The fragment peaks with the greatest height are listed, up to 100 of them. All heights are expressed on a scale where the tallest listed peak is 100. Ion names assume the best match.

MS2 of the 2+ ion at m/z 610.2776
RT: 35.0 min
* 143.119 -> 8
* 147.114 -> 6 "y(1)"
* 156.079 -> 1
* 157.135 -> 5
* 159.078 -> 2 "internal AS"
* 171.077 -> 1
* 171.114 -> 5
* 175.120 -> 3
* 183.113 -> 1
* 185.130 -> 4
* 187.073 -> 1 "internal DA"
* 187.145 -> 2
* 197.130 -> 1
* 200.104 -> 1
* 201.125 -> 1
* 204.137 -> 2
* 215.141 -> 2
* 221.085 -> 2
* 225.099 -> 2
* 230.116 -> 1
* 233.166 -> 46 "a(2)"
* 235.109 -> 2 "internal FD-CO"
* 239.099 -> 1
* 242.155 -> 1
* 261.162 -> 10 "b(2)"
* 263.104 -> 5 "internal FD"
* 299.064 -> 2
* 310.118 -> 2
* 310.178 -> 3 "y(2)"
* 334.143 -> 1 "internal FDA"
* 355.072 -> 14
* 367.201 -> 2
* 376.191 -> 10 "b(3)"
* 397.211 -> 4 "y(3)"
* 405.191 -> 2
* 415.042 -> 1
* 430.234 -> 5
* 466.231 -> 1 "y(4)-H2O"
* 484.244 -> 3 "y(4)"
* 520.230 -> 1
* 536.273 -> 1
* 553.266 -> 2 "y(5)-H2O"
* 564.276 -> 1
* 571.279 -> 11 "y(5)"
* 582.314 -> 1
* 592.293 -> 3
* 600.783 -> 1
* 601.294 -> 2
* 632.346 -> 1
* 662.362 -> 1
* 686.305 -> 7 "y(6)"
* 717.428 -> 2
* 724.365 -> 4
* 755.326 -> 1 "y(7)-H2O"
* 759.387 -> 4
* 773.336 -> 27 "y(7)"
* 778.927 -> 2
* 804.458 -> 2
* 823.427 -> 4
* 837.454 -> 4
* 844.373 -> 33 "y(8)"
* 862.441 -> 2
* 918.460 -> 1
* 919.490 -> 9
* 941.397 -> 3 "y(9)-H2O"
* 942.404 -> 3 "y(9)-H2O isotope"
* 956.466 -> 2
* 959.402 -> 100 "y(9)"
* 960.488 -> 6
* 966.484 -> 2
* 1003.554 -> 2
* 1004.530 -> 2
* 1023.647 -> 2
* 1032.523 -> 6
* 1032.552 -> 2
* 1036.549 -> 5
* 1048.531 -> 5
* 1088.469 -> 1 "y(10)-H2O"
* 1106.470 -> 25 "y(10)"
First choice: LFDASDSSSYK
Match confidence: confident, 99%
Elemental formula: C53H78N12O21
Precursor error: +0.2 ppm
Share of listed intensity explained: 67%
Bonds covered: 10 of 10
Taxon: Homo sapiens
Order taken from the database: none

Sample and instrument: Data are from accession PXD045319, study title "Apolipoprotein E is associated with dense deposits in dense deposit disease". The sample comes from Homo sapiens. The sample: material: laser-microdissected glomeruli (FFPE kidney biopsy); clinical group: C3 glomerulonephritis. The digest was prepared with trypsin.